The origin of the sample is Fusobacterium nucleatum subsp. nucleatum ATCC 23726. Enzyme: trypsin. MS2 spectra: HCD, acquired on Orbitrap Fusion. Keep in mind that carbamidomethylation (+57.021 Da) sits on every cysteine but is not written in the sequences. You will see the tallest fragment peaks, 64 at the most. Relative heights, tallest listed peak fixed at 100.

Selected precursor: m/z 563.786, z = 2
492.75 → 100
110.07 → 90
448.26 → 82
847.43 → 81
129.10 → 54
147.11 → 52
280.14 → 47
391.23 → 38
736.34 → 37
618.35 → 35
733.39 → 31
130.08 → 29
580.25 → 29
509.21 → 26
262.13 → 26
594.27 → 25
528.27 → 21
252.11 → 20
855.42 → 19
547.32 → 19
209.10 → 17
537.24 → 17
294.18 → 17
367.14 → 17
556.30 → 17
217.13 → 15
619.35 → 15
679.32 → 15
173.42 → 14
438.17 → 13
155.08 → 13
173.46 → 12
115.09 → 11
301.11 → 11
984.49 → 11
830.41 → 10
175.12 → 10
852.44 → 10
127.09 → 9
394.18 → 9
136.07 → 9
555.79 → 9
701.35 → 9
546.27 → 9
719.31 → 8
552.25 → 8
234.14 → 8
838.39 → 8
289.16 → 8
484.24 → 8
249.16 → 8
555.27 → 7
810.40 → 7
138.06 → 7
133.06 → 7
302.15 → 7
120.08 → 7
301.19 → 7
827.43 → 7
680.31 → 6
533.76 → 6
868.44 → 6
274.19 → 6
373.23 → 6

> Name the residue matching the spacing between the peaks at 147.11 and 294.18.
Subtraction gives 147.07, which matches the residue mass of phenylalanine (F) (147.07).

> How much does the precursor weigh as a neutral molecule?
(m/z − 1.00728) × 2 = 1125.557 Da.

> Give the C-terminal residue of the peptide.
Lysine (K)

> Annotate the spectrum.
147.11 is y1 +K, 294.18 is y2 +F, 391.23 is y3 +P, 448.26 is y4 +G, 547.32 is y5 +V, 618.35 is y6 +A, 733.39 is y7 +D, 847.43 is y8 +N, 984.49 is y9 +H, 492.75 is y9²⁺, 528.27 is y10²⁺ +A, 280.14 is b3 +AAH, 394.18 is b4 +N, 509.21 is b5 +D, 580.25 is b6 +A, 679.32 is b7 +V, 736.34 is b8 +G, 129.10 is y1-H2O, 130.08 is y1-NH3, 830.41 is y8-NH3, 484.24 is y9-NH3²⁺, 262.13 is b3-H2O, 719.31 is b8-NH3, 115.09 is a2, 552.25 is a6, 555.27 is precursor-NH3²⁺, 127.09 is internal GP-CO, 155.08 is internal GP, 252.11 is internal HN, 301.11 is internal NDA, 302.15 is internal GPF, 367.14 is internal HND, 438.17 is internal AHND, 110.07 is imm H, 120.08 is imm F

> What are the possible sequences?
1. AAHNDAVGPFK (confident, 99%)

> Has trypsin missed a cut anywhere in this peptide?
Zero.

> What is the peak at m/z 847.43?
Assignment for m/z 847.43: y8, i.e. the last 8 residues (NDAVGPFK), charge 1+.

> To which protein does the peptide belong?
Glutamate dehydrogenase (gluD, D5RE87), residues 61 to 71.